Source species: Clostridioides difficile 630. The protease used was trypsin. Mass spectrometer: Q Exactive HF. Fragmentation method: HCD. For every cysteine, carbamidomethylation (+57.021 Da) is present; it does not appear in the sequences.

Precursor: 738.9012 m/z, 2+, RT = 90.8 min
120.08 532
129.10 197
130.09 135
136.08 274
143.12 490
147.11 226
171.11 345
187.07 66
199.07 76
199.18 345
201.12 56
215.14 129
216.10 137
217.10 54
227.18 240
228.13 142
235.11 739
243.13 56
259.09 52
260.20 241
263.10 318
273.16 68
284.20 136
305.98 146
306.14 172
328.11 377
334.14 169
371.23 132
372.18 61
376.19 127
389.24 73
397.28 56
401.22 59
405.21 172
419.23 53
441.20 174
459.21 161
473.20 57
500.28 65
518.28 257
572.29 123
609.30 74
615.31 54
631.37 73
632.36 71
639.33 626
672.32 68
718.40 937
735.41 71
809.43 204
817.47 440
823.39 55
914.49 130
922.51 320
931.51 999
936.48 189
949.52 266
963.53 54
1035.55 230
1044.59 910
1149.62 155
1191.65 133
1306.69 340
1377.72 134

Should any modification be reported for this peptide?
Yes, the peptide carries deamidation on N3.

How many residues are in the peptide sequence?
Length: 13 residues.

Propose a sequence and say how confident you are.
VAN(deam)FLNVSLEELK
P(correct): 0.99
Other contenders: none in contention

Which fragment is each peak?
imm F 120.08
y1-H2O 129.10
y1-NH3 130.09
a2 143.12
y1 147.11
b2 171.11
int. AN(deam) 187.07
int. SL 201.12
int. LE-CO 215.14
int. LN 228.13
int. N(deam)F-CO 235.11
int. LE 243.13
int. EE 259.09
y2 260.20
int. N(deam)F 263.10
int. AN(deam)F 334.14
y3-H2O 371.23
int. LEE 372.18
int. N(deam)FL 376.19
y3 389.24
int. SLEE 459.21
y4 518.28
y5 631.37
y6 718.40
y7 817.47
y8-NH3 914.49
y8 931.51
y9 1044.59
y10 1191.65
y11 1306.69
y12 1377.72

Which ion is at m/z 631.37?
m/z 631.37 is labelled y5, which refers to the last 5 residues (LEELK), charge 1+.